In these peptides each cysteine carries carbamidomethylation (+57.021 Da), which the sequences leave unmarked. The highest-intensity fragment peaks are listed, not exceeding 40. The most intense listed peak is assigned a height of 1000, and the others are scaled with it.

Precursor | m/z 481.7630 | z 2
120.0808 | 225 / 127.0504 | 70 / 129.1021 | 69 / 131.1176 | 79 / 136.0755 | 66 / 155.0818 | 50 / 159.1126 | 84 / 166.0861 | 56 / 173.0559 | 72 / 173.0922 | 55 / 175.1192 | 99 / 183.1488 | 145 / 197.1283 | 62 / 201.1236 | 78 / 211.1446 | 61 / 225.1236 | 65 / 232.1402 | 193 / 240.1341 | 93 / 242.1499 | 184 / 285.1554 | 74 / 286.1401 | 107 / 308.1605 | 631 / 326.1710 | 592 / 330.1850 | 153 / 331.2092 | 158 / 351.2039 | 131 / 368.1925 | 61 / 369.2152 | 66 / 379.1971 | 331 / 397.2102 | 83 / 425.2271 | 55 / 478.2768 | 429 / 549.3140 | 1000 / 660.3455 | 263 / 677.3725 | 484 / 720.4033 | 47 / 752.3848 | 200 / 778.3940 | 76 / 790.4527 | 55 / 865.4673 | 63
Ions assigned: 120.0808 -> immonium F, 173.0559 -> b2, 175.1192 -> y1, 232.1402 -> y2, 242.1499 -> LQ internal, 286.1401 -> b3, 331.2092 -> y3, 478.2768 -> y4, 549.3140 -> y5, 660.3455 -> y6-NH3, 677.3725 -> y6, 790.4527 -> y7
Candidates:
- GDLQAFVGR: 90%
Intensity explained: 48% | Bond coverage: 7 of 8 | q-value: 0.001 | Neutral mass: 961.511 Da | Peptide ends: one end was not made by the enzyme | Order taken from the database: G1-D2

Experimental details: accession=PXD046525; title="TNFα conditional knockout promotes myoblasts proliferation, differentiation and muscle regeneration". The sample was sourced from Mus musculus. Nuclear/cytoplasmic protein kit extraction, sonication, acetone precipitation, trypsin digestion, DTT/IAA; nanoLC (EASY-nLC 1200, 25 cm C18, 90 min gradient) on Orbitrap Exploris 480 with FAIMS (-45/-65 V), DDA top-25 HCD. Sample conditions: material: primary myoblasts; genotype: floxed control (Tnf flox); time: 2 days differentiation; extract: cytoplasmic protein fraction. The proteins had been digested by trypsin. Precursors were fragmented using HCD; instrument: Orbitrap Exploris 480.